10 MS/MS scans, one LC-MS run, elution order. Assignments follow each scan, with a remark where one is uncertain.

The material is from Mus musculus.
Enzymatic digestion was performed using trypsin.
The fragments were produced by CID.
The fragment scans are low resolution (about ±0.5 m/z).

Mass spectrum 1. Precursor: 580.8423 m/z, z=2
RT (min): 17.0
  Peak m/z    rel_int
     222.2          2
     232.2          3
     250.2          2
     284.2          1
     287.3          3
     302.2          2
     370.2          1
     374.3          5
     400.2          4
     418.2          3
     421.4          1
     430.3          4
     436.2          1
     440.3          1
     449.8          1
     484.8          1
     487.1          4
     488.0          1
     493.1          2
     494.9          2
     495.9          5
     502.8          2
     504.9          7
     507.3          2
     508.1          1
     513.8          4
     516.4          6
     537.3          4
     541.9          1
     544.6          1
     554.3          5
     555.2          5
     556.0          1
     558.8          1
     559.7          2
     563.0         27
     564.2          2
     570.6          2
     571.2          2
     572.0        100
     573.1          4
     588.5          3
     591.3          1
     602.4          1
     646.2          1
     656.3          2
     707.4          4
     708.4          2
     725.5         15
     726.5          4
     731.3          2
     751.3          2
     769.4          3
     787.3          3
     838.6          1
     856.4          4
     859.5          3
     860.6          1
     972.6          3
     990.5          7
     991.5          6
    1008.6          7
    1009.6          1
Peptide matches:
1) EGDK[+6.0201]HTLSK[+6.0201]K[+6.0201] (confidence 99%)
Source protein: Protein S100-A6 (S100a6, P14069)
What each peak is: 287.3 [y2 +K[+6.0201]K[+6.0201]], 374.3 [y3 +S], 588.5 [y5 +TL], 725.5 [y6 +H], 859.5 [y7 +K[+6.0201]], 430.3 [y7(2+)], 516.4 [y9(2+) +GD], 787.3 [b7], 1008.6 [b9 +SK[+6.0201]], 707.4 [y6-H2O], 418.2 [b4-H2O], 769.4 [b7-H2O], 856.4 [b8-H2O], 990.5 [b9-H2O], 572.0 [prec-H2O(2+)], 726.5 [y6+i], 860.6 [y7+i], 1009.6 [b9+i]

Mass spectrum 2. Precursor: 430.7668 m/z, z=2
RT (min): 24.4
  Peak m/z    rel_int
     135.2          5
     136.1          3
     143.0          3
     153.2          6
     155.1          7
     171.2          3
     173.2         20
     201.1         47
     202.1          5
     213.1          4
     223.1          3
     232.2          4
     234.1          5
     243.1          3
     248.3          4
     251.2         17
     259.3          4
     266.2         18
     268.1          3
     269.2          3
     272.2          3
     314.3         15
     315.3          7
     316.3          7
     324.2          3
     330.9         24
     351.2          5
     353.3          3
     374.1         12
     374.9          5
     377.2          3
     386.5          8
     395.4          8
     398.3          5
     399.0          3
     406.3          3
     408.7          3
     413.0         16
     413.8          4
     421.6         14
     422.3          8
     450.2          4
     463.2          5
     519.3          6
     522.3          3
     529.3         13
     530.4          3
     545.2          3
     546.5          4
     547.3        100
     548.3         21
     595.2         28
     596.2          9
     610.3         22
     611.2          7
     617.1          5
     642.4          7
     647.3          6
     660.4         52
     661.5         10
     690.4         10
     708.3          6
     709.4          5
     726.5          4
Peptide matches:
1) AELPK[+6.0201]YK[+6.0201] (confidence 99%)
Source protein: Myozenin-1 (Myoz1, Q9JK37)
What each peak is: 153.2 [y1 +K[+6.0201]], 450.2 [y3 +K[+6.0201]Y], 547.3 [y4 +P], 660.4 [y5 +L], 330.9 [y5(2+)], 201.1 [b2 +AE], 314.3 [b3 +L], 545.2 [b5 +PK[+6.0201]], 708.3 [b6 +Y], 529.3 [y4-H2O], 690.4 [b6-H2O], 173.2 [a2], 421.6 [prec-H2O(2+)], 548.3 [y4+i], 661.5 [y5+i]

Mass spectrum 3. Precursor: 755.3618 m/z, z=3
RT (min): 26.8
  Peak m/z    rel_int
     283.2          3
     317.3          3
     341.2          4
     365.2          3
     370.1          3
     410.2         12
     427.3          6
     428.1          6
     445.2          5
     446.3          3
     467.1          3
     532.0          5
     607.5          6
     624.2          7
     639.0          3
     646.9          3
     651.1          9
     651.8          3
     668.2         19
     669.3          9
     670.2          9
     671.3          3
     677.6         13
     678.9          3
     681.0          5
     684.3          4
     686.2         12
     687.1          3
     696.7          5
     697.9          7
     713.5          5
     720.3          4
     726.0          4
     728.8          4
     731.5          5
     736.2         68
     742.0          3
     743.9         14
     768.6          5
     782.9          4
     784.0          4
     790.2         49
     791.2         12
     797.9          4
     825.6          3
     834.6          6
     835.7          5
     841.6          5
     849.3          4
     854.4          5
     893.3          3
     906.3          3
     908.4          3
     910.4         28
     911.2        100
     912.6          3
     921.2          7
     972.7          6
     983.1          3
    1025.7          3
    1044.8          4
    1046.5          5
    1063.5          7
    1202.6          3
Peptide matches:
1) GENGSP[+15.9949]GAPGAPGHPGPP[+15.9949]GPVGPSGK (confidence 30%)
What each peak is: 908.4 [y10], 677.6 [y15(2+)], 790.2 [y18(2+) +PGA], 825.6 [y19(2+) +A], 736.2 [y25(3+)], 686.2 [b8], 911.2 [b11 +PGA], 1202.6 [b14 +PGH], 678.9 [b16(2+) +PG], 668.2 [b8-H2O], 893.3 [b11-H2O], 910.4 [b21(2+) or y21(2+)], 669.3 [b8-H2O+i], 687.1 [b8+i]

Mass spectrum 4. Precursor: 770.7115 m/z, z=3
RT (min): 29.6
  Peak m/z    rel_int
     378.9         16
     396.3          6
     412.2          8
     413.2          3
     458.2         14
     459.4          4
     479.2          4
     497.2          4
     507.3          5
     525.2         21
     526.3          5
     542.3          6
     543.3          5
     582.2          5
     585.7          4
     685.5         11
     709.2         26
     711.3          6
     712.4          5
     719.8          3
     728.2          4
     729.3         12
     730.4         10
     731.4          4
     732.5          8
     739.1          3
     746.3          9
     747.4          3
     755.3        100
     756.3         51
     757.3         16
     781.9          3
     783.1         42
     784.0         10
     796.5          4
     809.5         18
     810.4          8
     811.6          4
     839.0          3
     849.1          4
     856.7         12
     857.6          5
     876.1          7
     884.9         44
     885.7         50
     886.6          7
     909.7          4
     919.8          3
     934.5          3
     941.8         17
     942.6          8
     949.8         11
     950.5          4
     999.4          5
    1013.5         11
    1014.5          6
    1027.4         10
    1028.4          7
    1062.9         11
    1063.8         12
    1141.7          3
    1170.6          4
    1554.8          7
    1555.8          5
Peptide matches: unassigned

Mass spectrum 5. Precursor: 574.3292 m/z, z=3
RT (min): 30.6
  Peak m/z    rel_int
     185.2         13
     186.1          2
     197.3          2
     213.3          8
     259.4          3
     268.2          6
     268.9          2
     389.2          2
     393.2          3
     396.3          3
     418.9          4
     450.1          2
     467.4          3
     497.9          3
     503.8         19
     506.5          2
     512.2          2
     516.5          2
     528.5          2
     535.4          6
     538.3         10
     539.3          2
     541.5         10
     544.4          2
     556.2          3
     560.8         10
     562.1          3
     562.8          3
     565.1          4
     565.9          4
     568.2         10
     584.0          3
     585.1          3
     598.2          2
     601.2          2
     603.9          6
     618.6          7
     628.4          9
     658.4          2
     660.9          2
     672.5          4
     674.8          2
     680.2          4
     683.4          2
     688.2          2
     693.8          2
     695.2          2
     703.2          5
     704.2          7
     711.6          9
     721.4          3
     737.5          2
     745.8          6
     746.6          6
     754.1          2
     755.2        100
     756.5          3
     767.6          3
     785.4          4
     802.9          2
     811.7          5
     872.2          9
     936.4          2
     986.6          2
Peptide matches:
1) VLSGEDK[+6.0201]SNIK[+6.0201]AAWGK[+6.0201] (confidence 99%)
What each peak is: 396.3 [y3 +WGK[+6.0201]], 467.4 [y4 +A], 538.3 [y5 +A], 672.5 [y6 +K[+6.0201]], 986.6 [y9 +SNI], 560.8 [y10(2+) +K[+6.0201]], 618.6 [y11(2+) +D], 711.6 [y13(2+) +GE], 755.2 [y14(2+) +S], 503.8 [y14(3+)], 811.7 [y15(2+) +L], 541.5 [y15(3+)], 213.3 [b2 +VL], 756.5 [b14(2+)], 185.2 [a2], 539.3 [y5+i]

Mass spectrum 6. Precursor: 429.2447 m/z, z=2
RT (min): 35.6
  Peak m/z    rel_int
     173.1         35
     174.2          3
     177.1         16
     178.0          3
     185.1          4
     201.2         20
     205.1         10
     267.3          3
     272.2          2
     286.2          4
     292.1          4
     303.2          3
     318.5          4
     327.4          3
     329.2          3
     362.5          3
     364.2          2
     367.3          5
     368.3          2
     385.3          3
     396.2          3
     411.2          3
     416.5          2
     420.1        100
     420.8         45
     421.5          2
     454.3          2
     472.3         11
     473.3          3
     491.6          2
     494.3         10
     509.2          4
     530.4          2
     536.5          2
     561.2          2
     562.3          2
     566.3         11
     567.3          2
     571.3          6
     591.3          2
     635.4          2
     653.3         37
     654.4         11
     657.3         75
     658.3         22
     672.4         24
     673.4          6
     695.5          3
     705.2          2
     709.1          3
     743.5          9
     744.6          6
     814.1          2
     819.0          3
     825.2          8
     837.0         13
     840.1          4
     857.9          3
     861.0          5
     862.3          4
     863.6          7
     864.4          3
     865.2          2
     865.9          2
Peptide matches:
1) SLYNLGGK[+6.0201] (confidence 90%)
Source protein: Keratin, type II cytoskeletal 79 (Krt79, Q8VED5)
What each peak is: 267.3 [y3 +GGK[+6.0201]], 494.3 [y5 +NL], 657.3 [y6 +Y], 201.2 [b2 +SL], 364.2 [b3 +Y], 591.3 [b5 +NL], 173.1 [a2], 420.1 [prec-H2O(2+)], 658.3 [y6+i]

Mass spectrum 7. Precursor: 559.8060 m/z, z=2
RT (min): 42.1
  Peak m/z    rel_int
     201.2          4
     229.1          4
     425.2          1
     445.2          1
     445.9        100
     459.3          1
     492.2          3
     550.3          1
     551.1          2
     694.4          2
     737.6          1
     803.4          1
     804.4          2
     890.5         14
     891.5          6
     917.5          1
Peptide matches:
1) DIPVDSPELK[+6.0201] (confidence 80%)
What each peak is: 492.2 [y4], 890.5 [y8], 445.9 [y8(2+)], 229.1 [b2 +DI], 425.2 [b4 +PV], 201.2 [a2], 891.5 [y8+i]

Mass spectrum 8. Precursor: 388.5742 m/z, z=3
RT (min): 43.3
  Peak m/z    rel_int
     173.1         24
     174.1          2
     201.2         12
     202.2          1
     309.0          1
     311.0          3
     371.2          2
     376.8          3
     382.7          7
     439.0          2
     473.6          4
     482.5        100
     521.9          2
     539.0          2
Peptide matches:
1) SLSTELFK[+6.0201]VK[+6.0201] (confidence 80%)
What each peak is: 482.5 [y8(2+)], 201.2 [b2 +SL], 371.2 [b4-H2O], 173.1 [a2], 382.7 [prec-H2O(3+)]

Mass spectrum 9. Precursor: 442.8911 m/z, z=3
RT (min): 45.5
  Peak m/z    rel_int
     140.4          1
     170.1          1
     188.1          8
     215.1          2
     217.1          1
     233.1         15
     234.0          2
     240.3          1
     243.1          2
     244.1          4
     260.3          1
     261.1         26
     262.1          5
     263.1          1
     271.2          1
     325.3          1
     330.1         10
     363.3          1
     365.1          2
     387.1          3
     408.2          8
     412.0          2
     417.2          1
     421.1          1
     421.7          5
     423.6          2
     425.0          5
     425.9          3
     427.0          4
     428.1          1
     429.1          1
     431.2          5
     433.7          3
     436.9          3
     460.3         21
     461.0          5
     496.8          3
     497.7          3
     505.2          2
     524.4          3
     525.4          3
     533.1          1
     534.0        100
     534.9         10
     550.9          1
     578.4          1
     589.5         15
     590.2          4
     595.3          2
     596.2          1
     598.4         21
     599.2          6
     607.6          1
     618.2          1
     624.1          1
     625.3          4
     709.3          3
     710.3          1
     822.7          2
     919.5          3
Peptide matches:
1) MEFPLNAHFSK[+6.0201] (confidence 99%)
Source protein: Collagen alpha-3(VI) chain (Col6a3, E9PWQ3)
What each peak is: 524.4 [y4], 595.3 [y5 +A], 709.3 [y6 +N], 412.0 [y7(2+) +L], 919.5 [y8 +P], 460.3 [y8(2+)], 534.0 [y9(2+) +F], 598.4 [y10(2+) +E], 261.1 [b2 +ME], 408.2 [b3 +F], 589.5 [y10-H2O(2+)], 243.1 [b2-H2O], 233.1 [a2], 596.2 [y5+i], 710.3 [y6+i]

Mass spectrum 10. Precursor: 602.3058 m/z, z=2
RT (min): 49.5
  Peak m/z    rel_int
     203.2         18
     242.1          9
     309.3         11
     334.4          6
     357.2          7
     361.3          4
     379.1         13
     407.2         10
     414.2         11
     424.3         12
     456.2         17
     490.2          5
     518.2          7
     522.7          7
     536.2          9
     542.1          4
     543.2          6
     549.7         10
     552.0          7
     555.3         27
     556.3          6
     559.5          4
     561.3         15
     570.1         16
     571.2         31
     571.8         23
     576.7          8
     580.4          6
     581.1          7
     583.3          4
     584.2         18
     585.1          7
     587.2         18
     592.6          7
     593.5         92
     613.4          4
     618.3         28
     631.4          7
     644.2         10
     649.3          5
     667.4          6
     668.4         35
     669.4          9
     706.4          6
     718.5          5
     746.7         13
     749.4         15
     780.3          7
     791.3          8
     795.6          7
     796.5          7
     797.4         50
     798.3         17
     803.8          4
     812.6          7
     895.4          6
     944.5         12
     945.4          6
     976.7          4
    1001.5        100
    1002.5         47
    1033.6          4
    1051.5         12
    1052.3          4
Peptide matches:
1) TTGFELMDGVK[+6.0201] (confidence 99%)
What each peak is: 309.3 [y3 +GVK[+6.0201]], 424.3 [y4 +D], 555.3 [y5 +M], 668.4 [y6 +L], 797.4 [y7 +E], 944.5 [y8 +F], 1001.5 [y9 +G], 203.2 [b2 +TT], 407.2 [b4 +GF], 536.2 [b5 +E], 649.3 [b6 +L], 895.4 [b8 +MD], 1051.5 [b10 +GV], 242.1 [b3-H2O], 518.2 [b5-H2O], 631.4 [b6-H2O], 1033.6 [b10-H2O], 379.1 [a4], 593.5 [prec-H2O(2+)], 556.3 [y5+i], 669.4 [y6+i], 798.3 [y7+i], 945.4 [y8+i], 1002.5 [y9+i], 1052.3 [b10+i]